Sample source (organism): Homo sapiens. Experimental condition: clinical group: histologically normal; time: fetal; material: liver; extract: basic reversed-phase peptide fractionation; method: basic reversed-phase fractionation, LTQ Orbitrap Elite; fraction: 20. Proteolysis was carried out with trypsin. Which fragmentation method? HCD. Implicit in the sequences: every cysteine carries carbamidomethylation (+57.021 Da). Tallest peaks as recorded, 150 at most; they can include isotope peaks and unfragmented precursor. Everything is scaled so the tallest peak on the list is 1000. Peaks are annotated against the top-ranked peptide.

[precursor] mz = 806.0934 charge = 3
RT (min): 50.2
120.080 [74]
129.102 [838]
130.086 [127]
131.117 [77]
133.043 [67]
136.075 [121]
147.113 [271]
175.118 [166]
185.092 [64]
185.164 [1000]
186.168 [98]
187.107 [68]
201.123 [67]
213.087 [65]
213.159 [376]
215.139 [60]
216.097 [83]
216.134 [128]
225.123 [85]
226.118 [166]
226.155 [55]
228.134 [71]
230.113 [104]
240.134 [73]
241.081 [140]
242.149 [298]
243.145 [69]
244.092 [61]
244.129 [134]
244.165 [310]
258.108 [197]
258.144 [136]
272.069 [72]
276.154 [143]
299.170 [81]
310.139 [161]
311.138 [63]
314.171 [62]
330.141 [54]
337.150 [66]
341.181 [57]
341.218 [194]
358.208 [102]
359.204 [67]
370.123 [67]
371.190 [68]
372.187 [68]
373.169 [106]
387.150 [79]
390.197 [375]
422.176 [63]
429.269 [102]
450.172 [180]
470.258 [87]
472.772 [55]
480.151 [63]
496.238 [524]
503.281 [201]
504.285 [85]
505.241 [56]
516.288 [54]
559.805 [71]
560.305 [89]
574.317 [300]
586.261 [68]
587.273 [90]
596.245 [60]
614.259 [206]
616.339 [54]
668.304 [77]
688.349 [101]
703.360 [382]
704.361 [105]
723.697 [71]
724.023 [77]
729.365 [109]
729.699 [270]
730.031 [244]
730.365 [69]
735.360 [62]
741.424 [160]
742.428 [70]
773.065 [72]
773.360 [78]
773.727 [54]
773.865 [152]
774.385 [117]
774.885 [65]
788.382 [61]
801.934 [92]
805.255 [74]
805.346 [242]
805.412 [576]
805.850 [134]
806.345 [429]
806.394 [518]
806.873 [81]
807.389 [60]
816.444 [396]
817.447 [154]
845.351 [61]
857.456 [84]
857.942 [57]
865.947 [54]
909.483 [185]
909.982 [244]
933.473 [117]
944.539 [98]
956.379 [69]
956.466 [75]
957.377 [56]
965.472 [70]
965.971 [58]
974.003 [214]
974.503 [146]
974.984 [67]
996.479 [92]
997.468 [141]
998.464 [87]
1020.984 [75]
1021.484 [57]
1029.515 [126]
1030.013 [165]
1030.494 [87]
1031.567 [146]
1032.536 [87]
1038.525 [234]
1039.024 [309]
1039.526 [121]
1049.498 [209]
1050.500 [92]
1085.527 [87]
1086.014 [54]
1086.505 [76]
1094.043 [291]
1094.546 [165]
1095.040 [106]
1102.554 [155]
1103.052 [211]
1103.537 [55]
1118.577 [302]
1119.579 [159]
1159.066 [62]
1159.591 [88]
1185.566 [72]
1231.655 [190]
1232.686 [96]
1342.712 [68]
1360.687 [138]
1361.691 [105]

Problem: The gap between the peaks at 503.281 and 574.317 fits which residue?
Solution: The distance between the peaks is 71.036, which fits the residue mass of alanine (A), 71.037.

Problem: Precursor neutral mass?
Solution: Subtract 1.00728 from the m/z and multiply the result by 3: 2415.258 Da.

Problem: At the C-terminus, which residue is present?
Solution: That is lysine (K).

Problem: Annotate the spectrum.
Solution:
129.102: y1-18
130.086: y1-17
147.113: y1
185.164: a2
186.168: a2 isotope
213.159: b2
258.144: y2-18
276.154: y2
299.170: ALN internal
314.171: IEA internal
330.141: SQN internal
341.218: b3
371.190: LQE internal
372.187: y3-18
373.169: y3-17
387.150: QEE internal
390.197: y3
470.258: b4
472.772: y8^2
503.281: y4
504.285: y4 isotope
516.288: y9^2
559.805: y10^2
560.305: y10^2 isotope
574.317: y5
703.360: y6
704.361: y6 isotope
773.065: y20^3
801.934: y14^2
816.444: y7
817.447: y7 isotope
857.456: b15^2
909.483: y16^2
909.982: y16^2 isotope
944.539: y8
974.003: y17^2
974.503: y17^2 isotope
1029.515: y18-18^2
1030.013: y18-18^2 isotope
1031.567: y9
1038.525: y18^2
1039.024: y18^2 isotope
1039.526: y18^2 2nd isotope
1094.043: y19-17^2
1094.546: y19-17^2 isotope
1095.040: y19-17^2 2nd isotope
1102.554: y19^2
1103.052: y19^2 isotope
1185.566: b10
1342.712: y12-18

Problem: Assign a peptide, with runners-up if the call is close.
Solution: {"VLQEESQNKEISSKIEALNEK": "99%"}